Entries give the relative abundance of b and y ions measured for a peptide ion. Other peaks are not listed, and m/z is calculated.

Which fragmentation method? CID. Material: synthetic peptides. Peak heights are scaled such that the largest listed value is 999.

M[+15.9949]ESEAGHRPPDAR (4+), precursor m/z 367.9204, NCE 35
175.119, 54 (y_1)
181.095, 8 (y_3++)
229.622, 37 (y_4++)
246.156, 177 (y_2)
277.085, 124 (b_2)
278.148, 79 (y_5++)
283.488, 130 (y_7+++)
302.495, 117 (y_8+++)
326.174, 719 (y_9+++)
337.815, 88 (b_9+++)
356.198, 413 (y_6++)
361.183, 79 (y_3)
398.199, 999 (y_11+++)
408.509, 20 (b_11+++)
424.728, 166 (y_7++)
441.213, 167 (y_12+++)
453.239, 226 (y_8++)
457.693, 57 (b_8++)
458.236, 57 (y_4)
488.757, 130 (y_9++)
493.160, 135 (b_4)
555.289, 32 (y_5)
564.197, 38 (b_5)
596.794, 15 (y_11++)
612.259, 9 (b_11++)
621.218, 18 (b_6)
711.390, 5 (y_6)

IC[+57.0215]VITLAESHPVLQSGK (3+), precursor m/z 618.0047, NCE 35
204.134, 1 (y_2)
274.122, 115 (b_2)
291.166, 4 (y_3)
316.192, 1 (y_6++)
364.719, 2 (y_7++)
373.190, 81 (b_3)
419.225, 5 (y_4)
433.248, 5 (y_8++)
476.764, 19 (y_9++)
486.274, 25 (b_4)
532.309, 17 (y_5)
541.285, 23 (y_10++)
562.792, 11 (b_10++)
576.804, 70 (y_11++)
587.322, 10 (b_5)
631.377, 2 (y_6)
633.346, 54 (y_12++)
660.853, 2 (b_12++)
683.870, 223 (y_13++)
700.406, 9 (b_6)
717.395, 5 (b_13++)
728.430, 48 (y_7)
740.412, 436 (y_14++)
771.443, 4 (b_7)
781.424, 16 (b_14++)
789.946, 999 (y_15++)
853.451, 2 (b_16++)
865.489, 8 (y_8)
869.961, 175 (y_16++)
900.486, 1 (b_8)
952.521, 7 (y_9)
987.518, 1 (b_9)
1081.564, 6 (y_10)
1124.577, 2 (b_10)
1152.601, 3 (y_11)
1265.685, 1 (y_12)
1320.698, 1 (b_12)
1366.733, 1 (y_13)
1433.782, 1 (b_13)

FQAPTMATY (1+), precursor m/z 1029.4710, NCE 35
347.171, 25 (b_3)
354.166, 2 (y_3)
444.224, 14 (b_4)
485.206, 16 (y_4)
545.272, 37 (b_5)
586.254, 6 (y_5)
676.312, 374 (b_6)
683.307, 999 (y_6)
747.349, 640 (b_7)
754.344, 683 (y_7)
848.397, 687 (b_8)
882.403, 7 (y_8)

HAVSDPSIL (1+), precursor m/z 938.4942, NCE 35
308.172, 57 (b_3)
332.218, 4 (y_3)
395.204, 40 (b_4)
429.271, 106 (y_4)
510.231, 999 (b_5)
544.298, 5 (y_5)
607.283, 22 (b_6)
631.330, 21 (y_6)
694.315, 41 (b_7)
730.398, 64 (y_7)
801.435, 21 (y_8)
807.400, 789 (b_8)

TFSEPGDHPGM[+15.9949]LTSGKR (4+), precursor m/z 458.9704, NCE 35
175.119, 8 (y_1)
180.621, 1 (y_3++)
183.443, 1 (y_5+++)
221.138, 264 (y_6+++)
224.137, 4 (y_4++)
249.123, 155 (b_2)
270.150, 10 (y_7+++)
274.661, 6 (y_5++)
289.157, 1 (y_8+++)
303.214, 1 (y_2)
321.508, 15 (y_9+++)
331.203, 5 (y_6++)
336.155, 6 (b_3)
360.235, 7 (y_3)
367.194, 13 (y_10+++)
405.536, 6 (y_11+++)
424.544, 14 (y_12+++)
433.232, 3 (y_8++)
436.183, 151 (b_8++)
447.267, 59 (y_4)
456.894, 1 (y_13+++)
465.198, 5 (b_4)
481.758, 139 (y_9++)
499.909, 12 (y_14+++)
528.919, 999 (y_15+++)
548.315, 20 (y_5)
550.287, 25 (y_10++)
553.587, 2 (b_16+++)
562.251, 4 (b_5)
577.942, 19 (y_16+++)
607.801, 10 (y_11++)
619.272, 1 (b_6)
636.312, 28 (y_12++)
643.280, 3 (b_12++)
661.399, 6 (y_6)
684.838, 366 (y_13++)
734.299, 2 (b_7)
749.359, 2 (y_14++)
765.830, 1 (b_15++)
792.875, 1 (y_15++)
808.435, 2 (y_7)
865.456, 2 (y_8)
866.410, 1 (y_16++)
871.358, 1 (b_8)
962.509, 2 (y_9)

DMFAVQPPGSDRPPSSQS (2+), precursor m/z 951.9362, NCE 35
321.140, 3 (y_3)
394.143, 50 (b_3)
408.173, 5 (y_4)
465.180, 130 (b_4)
505.225, 11 (y_5)
509.233, 10 (y_10++)
557.760, 14 (y_11++)
564.249, 207 (b_5)
602.278, 56 (y_6)
606.286, 67 (y_12++)
651.301, 9 (b_12++)
670.315, 22 (y_13++)
692.307, 182 (b_6)
748.354, 10 (b_14++)
755.368, 28 (y_15++)
758.379, 36 (y_7)
789.360, 25 (b_7)
828.902, 55 (y_16++)
835.386, 10 (b_16++)
873.406, 32 (y_8)
894.423, 165 (y_17++)
899.415, 367 (b_17++)
943.434, 53 (b_9)
960.438, 19 (y_9)
1017.460, 22 (y_10)
1030.466, 21 (b_10)
1114.512, 46 (y_11)
1145.493, 8 (b_11)
1211.565, 999 (y_12)
1301.594, 58 (b_12)
1339.624, 121 (y_13)
1398.647, 6 (b_13)
1438.692, 20 (y_14)
1509.729, 10 (y_15)
1582.732, 7 (b_15)
1669.764, 7 (b_16)

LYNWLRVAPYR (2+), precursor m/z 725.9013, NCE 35
277.155, 97 (b_2)
303.174, 40 (y_5++)
338.182, 75 (y_2)
381.224, 41 (y_6++)
391.198, 112 (b_3)
435.235, 299 (y_3)
437.767, 84 (y_7++)
473.269, 40 (b_7++)
506.272, 440 (y_4)
530.806, 113 (y_8++)
557.314, 69 (b_9++)
577.277, 285 (b_4)
587.828, 999 (y_9++)
605.341, 395 (y_5)
669.359, 231 (y_10++)
690.361, 446 (b_5)
761.442, 88 (y_6)
846.462, 276 (b_6)
874.526, 48 (y_7)
945.531, 215 (b_7)
1016.568, 796 (b_8)
1060.605, 40 (y_8)
1113.620, 31 (b_9)
1174.648, 116 (y_9)
1276.684, 465 (b_10)
1337.711, 2 (y_10)

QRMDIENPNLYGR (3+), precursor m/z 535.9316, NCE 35
175.119, 28 (y_1)
198.106, 8 (y_3++)
208.607, 3 (b_3++)
232.140, 52 (y_2)
254.648, 6 (y_4++)
266.121, 14 (b_4++)
285.167, 19 (b_2)
322.663, 35 (b_5++)
360.195, 999 (y_6++)
387.184, 276 (b_6++)
395.204, 290 (y_3)
416.207, 32 (b_3)
417.217, 376 (y_7++)
444.206, 440 (b_7++)
481.738, 75 (y_8++)
492.732, 132 (b_8++)
508.288, 232 (y_4)
531.234, 24 (b_4)
549.753, 38 (b_9++)
595.794, 29 (y_10++)
606.296, 279 (b_10++)
622.331, 94 (y_5)
644.318, 88 (b_5)
661.314, 27 (y_11++)
687.827, 85 (b_11++)
716.338, 49 (b_12++)
719.383, 466 (y_6)
739.364, 86 (y_12++)
773.361, 200 (b_6)
833.426, 95 (y_7)
887.404, 304 (b_7)
962.469, 7 (y_8)
984.457, 1 (b_8)
1075.553, 1 (y_9)
1098.500, 1 (b_9)

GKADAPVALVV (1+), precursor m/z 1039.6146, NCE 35
330.239, 1 (y_3)
372.188, 7 (b_4)
401.276, 2 (y_4)
443.225, 28 (b_5)
540.278, 15 (b_6)
597.397, 100 (y_6)
639.346, 90 (b_7)
668.434, 47 (y_7)
710.383, 153 (b_8)
783.461, 3 (y_8)
823.467, 499 (b_9)
854.498, 5 (y_9)
922.536, 999 (b_10)
982.593, 1 (y_10)